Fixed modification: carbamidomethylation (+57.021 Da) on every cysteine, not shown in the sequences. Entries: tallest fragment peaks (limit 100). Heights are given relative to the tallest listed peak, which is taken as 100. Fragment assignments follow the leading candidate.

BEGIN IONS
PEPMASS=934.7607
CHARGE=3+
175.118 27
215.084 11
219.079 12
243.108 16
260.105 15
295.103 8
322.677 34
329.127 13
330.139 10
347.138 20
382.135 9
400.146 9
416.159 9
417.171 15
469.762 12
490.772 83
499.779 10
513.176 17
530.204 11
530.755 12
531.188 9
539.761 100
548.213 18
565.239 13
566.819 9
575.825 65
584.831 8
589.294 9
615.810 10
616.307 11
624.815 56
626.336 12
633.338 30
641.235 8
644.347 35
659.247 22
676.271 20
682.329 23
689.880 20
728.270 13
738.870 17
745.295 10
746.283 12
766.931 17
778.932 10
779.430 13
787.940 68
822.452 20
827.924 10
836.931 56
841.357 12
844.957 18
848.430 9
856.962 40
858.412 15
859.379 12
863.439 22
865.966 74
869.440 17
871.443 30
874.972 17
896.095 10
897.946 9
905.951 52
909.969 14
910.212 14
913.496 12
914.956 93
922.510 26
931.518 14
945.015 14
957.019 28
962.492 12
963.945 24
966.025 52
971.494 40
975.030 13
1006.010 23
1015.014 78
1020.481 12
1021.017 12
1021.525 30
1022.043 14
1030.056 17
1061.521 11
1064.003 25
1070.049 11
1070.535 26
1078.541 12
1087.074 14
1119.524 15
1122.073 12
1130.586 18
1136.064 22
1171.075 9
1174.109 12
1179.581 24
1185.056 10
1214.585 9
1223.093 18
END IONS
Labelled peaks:
175.118: y1 +R
644.347: y5
322.677: y5(2+)
539.761: y8(2+) +PRT[+79.9663]
589.294: y9(2+) +V
624.815: y10(2+) +A
682.329: y11(2+) +D
738.870: y12(2+) +L
836.931: y14(2+) +PV
963.945: y16(2+) +SS[+79.9663]
1020.481: y17(2+) +I
1064.003: y18(2+) +S
1185.056: y20(2+) +NQ
260.105: b3 +AGM
347.138: b4 +S
548.213: b6 +SN
676.271: b7 +Q
626.336: y5-H2O
490.772: y8-H3PO4(2+)
530.755: y8-H2O(2+)
575.825: y10-H3PO4(2+)
615.810: y10-H2O(2+)
616.307: y10-NH3(2+)
633.338: y11-H3PO4(2+)
689.880: y12-H3PO4(2+)
787.940: y14-H3PO4(2+)
827.924: y14-H2O(2+)
871.443: y15-H3PO4(2+)
914.956: y16-H3PO4(2+)
971.494: y17-H3PO4(2+)
1015.014: y18-H3PO4(2+)
1136.064: y20-H3PO4(2+)
1179.581: y21-H3PO4(2+)
1223.093: y22-H3PO4(2+)
329.127: b4-H2O
416.159: b5-H2O
530.204: b6-H2O
531.188: b6-NH3
659.247: b7-NH3
745.295: b8-H2O
746.283: b8-NH3
219.079: int MS
243.108: int NQ
330.139: int SNQ
417.171: int SSNQ
Assignment: AGMSSNQSISS[+79.9663]PVLDAVPRT[+79.9663]PSRER
Probability correct: 0.98
Modified residues: phosphorylation on S11 and phosphorylation on T20
Molecular formula: C108H186N36O45P2S
Calculated monoisotopic mass: 2801.2569 Da
Backbone bonds with an ion: 15 of 24
Taxon: Homo sapiens
Neutral mass: 2801.260 Da
Residues the ladder does not order: A1-M3, S10-S11, P12-V13, P18-T20, P21-E24

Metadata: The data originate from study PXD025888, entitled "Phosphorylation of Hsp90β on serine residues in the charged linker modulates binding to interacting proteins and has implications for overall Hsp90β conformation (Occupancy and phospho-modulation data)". Sample source (organism): Homo sapiens. For these measurements the instrument was Orbitrap Fusion.